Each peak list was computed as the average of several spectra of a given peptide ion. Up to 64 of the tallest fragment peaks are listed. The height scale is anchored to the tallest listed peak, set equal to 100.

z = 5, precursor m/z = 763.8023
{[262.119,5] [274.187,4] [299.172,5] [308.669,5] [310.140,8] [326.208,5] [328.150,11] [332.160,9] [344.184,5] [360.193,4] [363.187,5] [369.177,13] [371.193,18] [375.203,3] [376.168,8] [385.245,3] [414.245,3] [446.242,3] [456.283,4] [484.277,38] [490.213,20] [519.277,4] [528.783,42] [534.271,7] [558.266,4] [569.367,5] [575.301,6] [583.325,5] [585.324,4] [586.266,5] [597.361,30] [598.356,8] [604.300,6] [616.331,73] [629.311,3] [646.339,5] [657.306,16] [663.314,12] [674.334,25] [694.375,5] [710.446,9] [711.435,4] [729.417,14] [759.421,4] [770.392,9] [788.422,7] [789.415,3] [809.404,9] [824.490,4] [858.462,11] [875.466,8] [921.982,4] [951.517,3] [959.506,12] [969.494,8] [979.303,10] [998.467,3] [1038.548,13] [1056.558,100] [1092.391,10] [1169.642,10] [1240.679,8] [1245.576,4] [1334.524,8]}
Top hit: AIIDAILNGSLDNAETFTLPMFNLAIPTELPGVDTK
Estimated probability: 0.90
Modifications: none; Formula: C172H276N40O55S; Calculated mass: 3813.9750 Da; Intensity explained: 72%; Bond coverage: 14 of 35; Source protein: Phosphoenolpyruvate carboxykinase (ATP) (pckA, P22259); Organism: Escherichia coli
Interpreted peaks: 262.119 = int. FN | 299.172 = int. NLA | 308.669 = y(6)++ | 310.140 = int. PTE-H2O | 328.150 = int. PTE | 344.184 = int. TEL | 363.187 = y(3) | 369.177 = int. PGVD | 375.203 = int. FNL | 376.168 = int. PMF | 446.242 = int. FNLA | 456.283 = a(5) | 484.277 = b(5) | 490.213 = int. PMFN | 519.277 = y(5) | 528.783 = y(10)++ | 569.367 = a(6) | 585.324 = y(11)++ | 597.361 = b(6) | 598.356 = b(6) isotope | 616.331 = y(6) | 674.334 = int. PMFNLA | 710.446 = b(7) | 729.417 = y(7) | 824.490 = b(8) | 858.462 = y(8) | 921.982 = y(17)++ | 951.517 = b(10)-NH3 | 959.506 = y(9) | 1038.548 = y(10)-H2O | 1056.558 = y(10) | 1169.642 = y(11) | 1240.679 = y(12)

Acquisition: Sampled organism(s): Escherichia coli. Fragmented using HCD.